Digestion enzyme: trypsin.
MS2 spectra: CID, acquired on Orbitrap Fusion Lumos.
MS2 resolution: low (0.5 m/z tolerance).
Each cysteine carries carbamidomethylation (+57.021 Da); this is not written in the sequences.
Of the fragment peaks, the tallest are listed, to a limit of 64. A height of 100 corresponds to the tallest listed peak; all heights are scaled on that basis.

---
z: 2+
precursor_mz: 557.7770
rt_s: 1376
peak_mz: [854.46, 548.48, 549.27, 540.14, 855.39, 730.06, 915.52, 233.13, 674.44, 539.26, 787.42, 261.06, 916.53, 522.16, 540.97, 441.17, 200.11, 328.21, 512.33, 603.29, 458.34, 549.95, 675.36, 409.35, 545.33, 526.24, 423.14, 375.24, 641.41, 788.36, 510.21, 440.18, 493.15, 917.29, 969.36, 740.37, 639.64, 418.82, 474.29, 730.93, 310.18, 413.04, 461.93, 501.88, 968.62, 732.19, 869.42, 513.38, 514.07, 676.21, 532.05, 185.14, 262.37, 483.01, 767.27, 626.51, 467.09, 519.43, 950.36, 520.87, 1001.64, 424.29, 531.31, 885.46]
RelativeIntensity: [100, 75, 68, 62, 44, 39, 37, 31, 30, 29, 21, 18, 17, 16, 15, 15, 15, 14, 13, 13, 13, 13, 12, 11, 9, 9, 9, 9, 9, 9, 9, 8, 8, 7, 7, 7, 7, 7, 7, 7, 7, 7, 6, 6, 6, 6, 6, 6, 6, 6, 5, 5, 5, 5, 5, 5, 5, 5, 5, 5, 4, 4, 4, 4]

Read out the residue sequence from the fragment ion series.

The precursor sits at m/z 557.7770 with charge 2+, so the neutral mass is 1113.539 Da.

y series, read from the C-terminus, starting from water plus a proton (19.018):
y2 310.18: +291.16 = tentatively C(+57.02) + M, or K/Q + Y, order unknown
y3 409.35: +99.17 = V
y4 510.21: +100.86 = T
y6 767.27: +257.06 = tentatively A + W, or C(+57.02) + P, or E + K/Q, or R + T, order unknown
y7 854.46: +87.19 = S
y8 1001.64: +147.18 = F
The whole peptide (MH+) lies 112.91 above the last y ion, matching L/I

b series, reading in from the N-terminus, initial value a proton (1.007):
b2 261.06: +260.05 = tentatively E + M, or F + L/I, or L/I + M(+15.99), or P + Y, order unknown
b ion 968.62: +707.56 = a stretch that the mass alone does not identify
From the last b ion to the whole peptide (MH+, less water): 127.92 = K/Q

Given the precursor mass, the b ion at 968.62 and the y ion at 310.18 break bonds that are 163.25 apart: a gap consistent with Y

These steps get as far as LFS<257.06>TV<163.25>(K/Q), leaving the gaps open. Each L may be isoleucine.

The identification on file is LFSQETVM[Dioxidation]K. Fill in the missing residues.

Gap 257.06 -> QE (257.101)
Gap 163.25 -> M[Dioxidation] (163.030)
The whole peptide comes to 1113.538 Da, against 1113.539 measured.

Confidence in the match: high
Marked peaks:
  233.13 a(2)+
  261.06 b(2)+
  310.18 y(2)+
  375.24 y(6)-H2O++
  409.35 y(3)+
  458.34 b(4)-H2O+
  510.21 y(4)+
  548.48 precursor-H2O++
  767.27 y(6)+
  787.42 b(7)-H2O+
  788.36 b(7)-H2O+ iso1
  854.46 y(7)+
  855.39 y(7)+ iso1
  950.36 b(8)-H2O+
  968.62 b(8)+
  1001.64 y(8)+